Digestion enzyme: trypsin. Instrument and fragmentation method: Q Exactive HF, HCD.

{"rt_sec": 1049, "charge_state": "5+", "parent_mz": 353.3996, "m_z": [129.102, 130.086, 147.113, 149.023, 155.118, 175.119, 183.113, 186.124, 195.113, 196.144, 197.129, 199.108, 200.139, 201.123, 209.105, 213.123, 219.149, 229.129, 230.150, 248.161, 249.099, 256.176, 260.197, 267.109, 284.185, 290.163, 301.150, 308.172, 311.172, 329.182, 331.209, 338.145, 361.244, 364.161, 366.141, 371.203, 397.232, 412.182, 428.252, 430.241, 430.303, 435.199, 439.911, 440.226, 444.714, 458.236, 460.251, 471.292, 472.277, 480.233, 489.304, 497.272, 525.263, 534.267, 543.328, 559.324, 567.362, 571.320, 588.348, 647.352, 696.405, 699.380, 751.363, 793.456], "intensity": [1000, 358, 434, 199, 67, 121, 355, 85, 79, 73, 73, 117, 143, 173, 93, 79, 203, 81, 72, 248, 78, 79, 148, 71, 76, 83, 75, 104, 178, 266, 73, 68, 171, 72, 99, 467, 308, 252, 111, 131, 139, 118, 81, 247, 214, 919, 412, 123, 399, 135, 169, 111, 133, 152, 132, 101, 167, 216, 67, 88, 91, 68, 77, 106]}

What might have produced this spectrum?
KAEVEGKDLPEHAVLK
Match probability: 0.99
Lower-ranked matches: nothing close

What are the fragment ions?
y(1)-H2O: 129.10
y(1)-NH3: 130.09
y(1): 147.11
b(2)-NH3: 183.11
b(2): 200.14
y(2): 260.20
y(5)^2: 284.19
int GKD: 301.15
int HAV: 308.17
b(3)-H2O: 311.17
b(3): 329.18
int EHA: 338.15
int PEH: 364.16
y(7)^2: 397.23
b(4): 428.25
y(4): 430.30
int PEHA: 435.20
int PEHAV: 534.27
y(5): 567.36
int PEHAVL: 647.35
y(6): 696.41
y(7): 793.46